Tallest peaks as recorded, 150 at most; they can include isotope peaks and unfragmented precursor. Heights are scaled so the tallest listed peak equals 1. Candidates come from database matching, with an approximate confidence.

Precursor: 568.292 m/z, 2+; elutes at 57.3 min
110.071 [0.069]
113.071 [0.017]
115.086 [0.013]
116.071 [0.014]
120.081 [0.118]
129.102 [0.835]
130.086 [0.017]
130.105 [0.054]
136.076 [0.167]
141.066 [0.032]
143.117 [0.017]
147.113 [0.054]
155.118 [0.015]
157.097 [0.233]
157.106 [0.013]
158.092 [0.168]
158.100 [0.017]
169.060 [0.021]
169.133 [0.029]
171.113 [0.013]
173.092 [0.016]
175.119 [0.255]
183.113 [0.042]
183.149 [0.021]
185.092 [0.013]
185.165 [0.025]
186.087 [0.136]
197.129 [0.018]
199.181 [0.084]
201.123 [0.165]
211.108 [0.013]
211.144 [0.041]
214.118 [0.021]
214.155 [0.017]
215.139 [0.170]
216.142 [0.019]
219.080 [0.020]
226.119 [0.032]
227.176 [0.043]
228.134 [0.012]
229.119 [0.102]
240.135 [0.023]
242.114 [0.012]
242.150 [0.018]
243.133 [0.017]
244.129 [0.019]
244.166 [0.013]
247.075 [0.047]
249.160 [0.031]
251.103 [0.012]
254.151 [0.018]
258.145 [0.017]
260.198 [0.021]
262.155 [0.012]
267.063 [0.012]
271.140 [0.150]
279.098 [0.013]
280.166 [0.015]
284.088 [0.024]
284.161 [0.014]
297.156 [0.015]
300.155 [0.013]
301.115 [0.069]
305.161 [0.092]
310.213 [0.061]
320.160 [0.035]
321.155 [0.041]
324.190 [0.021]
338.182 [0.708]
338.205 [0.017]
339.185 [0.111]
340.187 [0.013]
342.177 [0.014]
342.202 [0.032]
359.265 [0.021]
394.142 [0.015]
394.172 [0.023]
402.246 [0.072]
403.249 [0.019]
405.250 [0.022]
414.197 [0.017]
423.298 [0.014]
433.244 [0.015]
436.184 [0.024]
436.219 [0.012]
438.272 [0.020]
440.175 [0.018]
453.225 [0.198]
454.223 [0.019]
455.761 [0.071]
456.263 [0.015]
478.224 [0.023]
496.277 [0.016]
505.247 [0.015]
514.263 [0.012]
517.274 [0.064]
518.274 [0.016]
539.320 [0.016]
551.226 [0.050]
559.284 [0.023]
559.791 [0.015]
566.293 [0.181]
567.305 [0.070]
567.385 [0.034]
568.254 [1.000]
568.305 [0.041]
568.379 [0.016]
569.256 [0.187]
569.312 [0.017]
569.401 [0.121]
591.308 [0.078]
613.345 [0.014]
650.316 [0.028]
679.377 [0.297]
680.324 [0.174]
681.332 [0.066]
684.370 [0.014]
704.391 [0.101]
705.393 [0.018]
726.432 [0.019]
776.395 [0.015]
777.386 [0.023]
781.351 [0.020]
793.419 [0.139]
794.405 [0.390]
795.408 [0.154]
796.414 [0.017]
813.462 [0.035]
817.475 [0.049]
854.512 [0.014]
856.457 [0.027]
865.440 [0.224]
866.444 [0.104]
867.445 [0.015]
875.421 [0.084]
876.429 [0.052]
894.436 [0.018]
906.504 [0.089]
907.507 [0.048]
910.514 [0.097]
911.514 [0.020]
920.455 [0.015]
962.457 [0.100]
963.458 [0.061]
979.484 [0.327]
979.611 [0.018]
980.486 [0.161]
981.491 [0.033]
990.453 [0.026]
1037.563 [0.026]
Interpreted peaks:
175.119: y1
338.182: y2
566.293: y4
679.377: y5
794.405: y6
865.440: y7
979.484: y8
157.097: b2
271.140: b3
342.177: b4
158.092: y1-NH3
321.155: y2-NH3
436.184: y3-NH3
776.395: y6-H2O
962.457: y8-NH3
440.175: b5-NH3
129.102: a2
559.284: precursor-H2O++
186.087: int NA
199.181: int LL-CO
201.123: int DL-CO
214.118: int VN
227.176: int LL
229.119: int DL
251.103: int DY-CO
279.098: int DY
300.155: int ADL
301.115: int NAD
342.202: int DLL
414.197: int NADL
136.076: Y immonium
130.105: a2 13C
158.100: b2 13C
339.185: y2 13C
340.187: y2 13C2
795.408: y6 13C
796.414: y6 13C2
866.444: y7 13C
867.445: y7 13C2
963.458: y8-NH3 13C
980.486: y8 13C
981.491: y8 13C2
Candidate: GVNADLLDYR, probability 99%
Theoretical neutral mass: 1134.5669 Da | Matched intensity: 53% | Cleavages seen: 7 of 9 | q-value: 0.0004 | Precursor neutral mass: 1134.569 Da | Cleavage: one end was not made by the enzyme

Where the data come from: The protein sample was treated with trypsin for digestion. Mass spectrometer: Orbitrap Exploris 480. Fragmentation method: HCD.